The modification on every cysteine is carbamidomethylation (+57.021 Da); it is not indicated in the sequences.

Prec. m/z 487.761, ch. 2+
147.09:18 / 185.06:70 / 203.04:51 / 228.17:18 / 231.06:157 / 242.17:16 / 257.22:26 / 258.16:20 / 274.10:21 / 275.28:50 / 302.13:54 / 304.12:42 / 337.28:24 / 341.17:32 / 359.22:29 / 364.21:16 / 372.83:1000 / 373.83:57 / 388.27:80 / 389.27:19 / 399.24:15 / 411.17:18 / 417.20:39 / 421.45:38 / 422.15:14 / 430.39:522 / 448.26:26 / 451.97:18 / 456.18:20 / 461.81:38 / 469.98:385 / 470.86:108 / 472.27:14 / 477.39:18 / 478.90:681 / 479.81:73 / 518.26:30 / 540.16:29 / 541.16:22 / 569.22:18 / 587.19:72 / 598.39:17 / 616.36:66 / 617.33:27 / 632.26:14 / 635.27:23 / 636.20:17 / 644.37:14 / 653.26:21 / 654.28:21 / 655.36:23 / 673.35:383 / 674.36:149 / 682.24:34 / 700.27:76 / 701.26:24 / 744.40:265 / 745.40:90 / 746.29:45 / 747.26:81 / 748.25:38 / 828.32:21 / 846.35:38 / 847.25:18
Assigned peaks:
| m/z | ion |
|---|---|
| 147.09 | y1 +K |
| 275.28 | y2 +K |
| 388.27 | y3 +L |
| 616.36 | y5 +EV |
| 673.35 | y6 +G |
| 337.28 | y6^2 |
| 744.40 | y7 +A |
| 372.83 | y7^2 |
| 430.39 | y8^2 +D |
| 231.06 | b2 +DD |
| 302.13 | b3 +A |
| 359.22 | b4 +G |
| 587.19 | b6 +EV |
| 700.27 | b7 +L |
| 828.32 | b8 +K |
| 257.22 | y2-H2O |
| 655.36 | y6-H2O |
| 341.17 | b4-H2O |
| 682.24 | b7-H2O |
| 203.04 | a2 |
| 274.10 | a3 |
| 478.90 | prec-H2O^2 |
| 389.27 | y3 isotope |
| 617.33 | y5 isotope |
| 674.36 | y6 isotope |
| 701.26 | b7 isotope |
| 745.40 | y7 isotope |
Call: DDAGEVLKK
Confidence: 99%
Modifications: none | Formula: C41H71N11O16 | Calculated mass: 973.5080 Da | Intensity explained: 73% | Backbone bonds with an ion: 7 of 8 | Protein's organism: Ceratopteris richardii | Observed mass: 973.507 Da | Stretches of unproven order: E5-V6

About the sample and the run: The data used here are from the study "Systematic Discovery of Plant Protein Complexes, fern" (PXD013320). The analysed material came from Ceratopteris richardii. Experimental condition: run type: fraction series; material: frond extract; extract: native extract, size exclusion chromatography. Proteolytic enzyme: trypsin. Source instrument: Orbitrap Fusion. Fragment tolerance: 0.5 m/z.